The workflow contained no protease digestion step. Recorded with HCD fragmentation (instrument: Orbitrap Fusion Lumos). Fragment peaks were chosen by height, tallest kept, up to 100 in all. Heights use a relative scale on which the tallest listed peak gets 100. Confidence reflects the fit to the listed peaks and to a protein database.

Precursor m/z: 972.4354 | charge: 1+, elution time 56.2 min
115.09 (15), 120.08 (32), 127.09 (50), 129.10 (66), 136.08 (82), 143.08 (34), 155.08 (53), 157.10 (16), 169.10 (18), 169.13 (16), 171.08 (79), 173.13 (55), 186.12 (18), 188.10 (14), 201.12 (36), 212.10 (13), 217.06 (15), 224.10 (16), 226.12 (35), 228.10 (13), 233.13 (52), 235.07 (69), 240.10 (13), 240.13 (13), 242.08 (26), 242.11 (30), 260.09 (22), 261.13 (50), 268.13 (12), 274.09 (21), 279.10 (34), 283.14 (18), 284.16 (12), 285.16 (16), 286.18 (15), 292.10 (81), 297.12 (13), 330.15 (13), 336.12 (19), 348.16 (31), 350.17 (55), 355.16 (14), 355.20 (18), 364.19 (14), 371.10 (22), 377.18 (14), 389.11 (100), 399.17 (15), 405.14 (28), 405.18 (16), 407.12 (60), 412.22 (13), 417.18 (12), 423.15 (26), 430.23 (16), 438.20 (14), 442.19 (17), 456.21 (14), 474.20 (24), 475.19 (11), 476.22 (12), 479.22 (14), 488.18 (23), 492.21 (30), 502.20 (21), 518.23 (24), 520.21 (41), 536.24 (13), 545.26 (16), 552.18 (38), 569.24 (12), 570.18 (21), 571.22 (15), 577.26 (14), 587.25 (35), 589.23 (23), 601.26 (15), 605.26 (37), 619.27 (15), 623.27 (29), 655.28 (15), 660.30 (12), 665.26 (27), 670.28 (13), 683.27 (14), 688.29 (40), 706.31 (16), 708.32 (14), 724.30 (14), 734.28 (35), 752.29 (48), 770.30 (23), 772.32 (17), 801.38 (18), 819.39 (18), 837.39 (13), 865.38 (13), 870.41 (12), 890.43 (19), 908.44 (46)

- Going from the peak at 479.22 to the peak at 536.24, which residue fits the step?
  Taking the difference yields 57.02, in agreement with glycine (G), residue mass 57.02.

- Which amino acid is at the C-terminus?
  A, alanine.

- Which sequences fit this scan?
  SLYDGSM[Oxidation]LA, probability 99%

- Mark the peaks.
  {"350.17": "y3 +M[Oxidation]LA", "772.32": "y7", "201.12": "b2 +SL", "364.19": "b3 +Y", "479.22": "b4 +D", "536.24": "b5 +G", "623.27": "b6 +S", "770.30": "b7 +M[Oxidation]", "286.18": "y3-CH4SO", "430.23": "y5-CH4SO", "476.22": "y5-H2O", "545.26": "y6-CH4SO", "708.32": "y7-CH4SO", "518.23": "b5-H2O", "605.26": "b6-H2O", "706.31": "b7-CH4SO", "752.29": "b7-H2O", "819.39": "b8-CH4SO", "865.38": "b8-H2O", "173.13": "a2", "908.44": "precursor-CH4SO", "136.08": "imm(Y)"}